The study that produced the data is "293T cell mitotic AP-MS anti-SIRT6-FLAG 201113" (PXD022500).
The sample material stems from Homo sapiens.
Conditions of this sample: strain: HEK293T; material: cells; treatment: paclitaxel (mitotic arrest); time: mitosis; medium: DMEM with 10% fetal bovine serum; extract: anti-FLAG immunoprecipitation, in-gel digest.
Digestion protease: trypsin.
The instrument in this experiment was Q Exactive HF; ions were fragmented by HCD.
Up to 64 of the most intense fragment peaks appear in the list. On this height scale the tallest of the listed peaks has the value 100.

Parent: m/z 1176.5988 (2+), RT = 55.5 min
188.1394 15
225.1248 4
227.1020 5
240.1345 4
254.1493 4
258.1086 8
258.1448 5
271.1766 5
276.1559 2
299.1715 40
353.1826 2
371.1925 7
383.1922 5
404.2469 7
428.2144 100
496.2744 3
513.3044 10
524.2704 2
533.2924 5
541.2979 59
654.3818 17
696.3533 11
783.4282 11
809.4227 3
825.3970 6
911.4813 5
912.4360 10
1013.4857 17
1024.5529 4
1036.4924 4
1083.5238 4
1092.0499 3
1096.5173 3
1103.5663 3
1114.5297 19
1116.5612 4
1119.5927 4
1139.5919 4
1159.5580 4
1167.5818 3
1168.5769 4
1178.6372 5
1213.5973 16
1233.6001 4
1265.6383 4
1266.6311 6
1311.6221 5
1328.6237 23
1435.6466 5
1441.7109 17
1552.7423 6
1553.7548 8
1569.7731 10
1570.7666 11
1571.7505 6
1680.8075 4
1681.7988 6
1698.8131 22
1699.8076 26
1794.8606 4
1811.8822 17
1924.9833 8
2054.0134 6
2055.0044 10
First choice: (cam)-IQEIIEQLDVTTSEYEKEK, probability 75%
Measured neutral mass: 2351.183 Da
Interpreted peaks:
428.2144 → b3
541.2979 → b4
299.1715 → b2
1699.8076 → y14 isotope
1328.6237 → y11
1698.8131 → y14
1114.5297 → y9
654.3818 → b5
1013.4857 → y8
1811.8822 → y15
1441.7109 → y12
1213.5973 → y10
1570.7666 → y13 isotope
783.4282 → b6
696.3533 → y5
1569.7731 → y13
513.3044 → a4
2055.0044 → y17 isotope
912.4360 → y7
1553.7548 → y13-17 isotope
1924.9833 → y16
258.1086 → internal-QE
404.2469 → y3
371.1925 → internal-QEI
1552.7423 → y13-17
1681.7988 → y14-17
2054.0134 → y17
825.3970 → y6
533.2924 → y4
911.4813 → b7
258.1448 → y2-18
271.1766 → a2
1024.5529 → b8
1680.8075 → y14-18
1794.8606 → y15-17
1139.5919 → b9
1167.5818 → p-18^2
1096.5173 → y9-18
276.1559 → y2
524.2704 → b4-17
353.1826 → internal-QEI-18